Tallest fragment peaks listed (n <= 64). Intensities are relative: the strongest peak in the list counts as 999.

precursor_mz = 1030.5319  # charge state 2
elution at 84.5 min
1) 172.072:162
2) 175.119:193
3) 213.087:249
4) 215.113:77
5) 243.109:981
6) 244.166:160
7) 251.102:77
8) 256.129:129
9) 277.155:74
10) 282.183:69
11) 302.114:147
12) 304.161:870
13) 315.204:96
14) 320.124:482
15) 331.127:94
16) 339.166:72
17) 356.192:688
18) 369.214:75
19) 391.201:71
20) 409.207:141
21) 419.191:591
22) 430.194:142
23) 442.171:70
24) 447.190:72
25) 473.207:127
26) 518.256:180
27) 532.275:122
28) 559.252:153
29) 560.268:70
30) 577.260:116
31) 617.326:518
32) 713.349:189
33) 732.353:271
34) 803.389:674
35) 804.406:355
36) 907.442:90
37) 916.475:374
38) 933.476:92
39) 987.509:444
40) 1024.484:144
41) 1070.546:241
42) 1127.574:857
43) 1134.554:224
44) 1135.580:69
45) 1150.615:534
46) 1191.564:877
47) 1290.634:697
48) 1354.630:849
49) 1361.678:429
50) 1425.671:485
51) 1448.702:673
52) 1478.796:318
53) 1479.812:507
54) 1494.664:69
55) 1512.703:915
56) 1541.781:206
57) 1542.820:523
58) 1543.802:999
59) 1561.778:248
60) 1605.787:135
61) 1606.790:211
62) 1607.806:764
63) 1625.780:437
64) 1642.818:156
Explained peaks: 243.109 [b3], 1127.574 [b11], 356.192 [b4], 1606.790 [y14 isotope], 175.119 [y1], 172.072 [b2], 1605.787 [y14], 933.476 [y8], 215.113 [a3], 339.166 [b4-NH3]
Peptide: NGAIVPM(+15.99)EVTVALLENAM(+15.99)R, probability 90%
PTMs: oxidation on M7 and oxidation on M18
Molecular formula: C87H150N24O29S2
Mass error: +2.4 ppm
Explained intensity: 16%
Backbone bonds with an ion: 6 of 18
Source protein: Uridylate kinase (SMACR_00632, A0A8S8ZXP7)
Organism: Sordaria macrospora
Observed mass: 2059.049 Da
Looks chimeric with: YSSVLSAYGM(+15.99)ALADVVDER/2 at m/z 1031.49, with 251.102 [b2], 304.161 [y2], 419.191 [y3], 518.256 [y4], 617.326 [y5], 732.353 [y6], 803.389 [y7], 916.475 [y8], 987.509 [y9], 1191.564 [y11], 1354.630 [y12], 1425.671 [y13], 1512.703 [y14], 1625.780 [y15]

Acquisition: In terms of species, the sample is from Sordaria macrospora. Enzyme: trypsin.